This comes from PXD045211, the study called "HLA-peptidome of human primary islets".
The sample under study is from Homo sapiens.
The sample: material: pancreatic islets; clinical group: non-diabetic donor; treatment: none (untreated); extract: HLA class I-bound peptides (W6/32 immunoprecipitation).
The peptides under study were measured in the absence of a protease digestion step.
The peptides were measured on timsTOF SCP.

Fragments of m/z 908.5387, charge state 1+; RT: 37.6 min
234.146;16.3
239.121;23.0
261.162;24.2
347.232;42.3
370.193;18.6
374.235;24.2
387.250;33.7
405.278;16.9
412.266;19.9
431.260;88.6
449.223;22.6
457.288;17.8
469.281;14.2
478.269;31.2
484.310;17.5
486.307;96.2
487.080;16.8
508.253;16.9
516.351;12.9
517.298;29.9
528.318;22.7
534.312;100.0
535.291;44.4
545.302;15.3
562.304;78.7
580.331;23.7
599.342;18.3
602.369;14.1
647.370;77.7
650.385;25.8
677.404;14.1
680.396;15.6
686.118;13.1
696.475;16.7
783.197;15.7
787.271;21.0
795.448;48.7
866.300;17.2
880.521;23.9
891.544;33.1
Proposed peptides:
* LFIGMISK (99%)
Modifications: none | Monoisotopic mass: 907.5201 Da | Error: +12.5 ppm | Matched intensity: 45% | Source protein: CUGBP Elav-like family member 1 (CELF1, Q92879) | Residues: 110-117
Peak annotations:
- 234.146: y2+
- 347.232: y3+
- 478.269: y4+
- 535.291: y5+
- 795.448: y7+
- 261.162: b2+
- 374.235: b3+
- 431.260: b4+
- 562.304: b5+
- 517.298: y5-H2O+
- 534.312: a5+
- 449.223: internal FIGM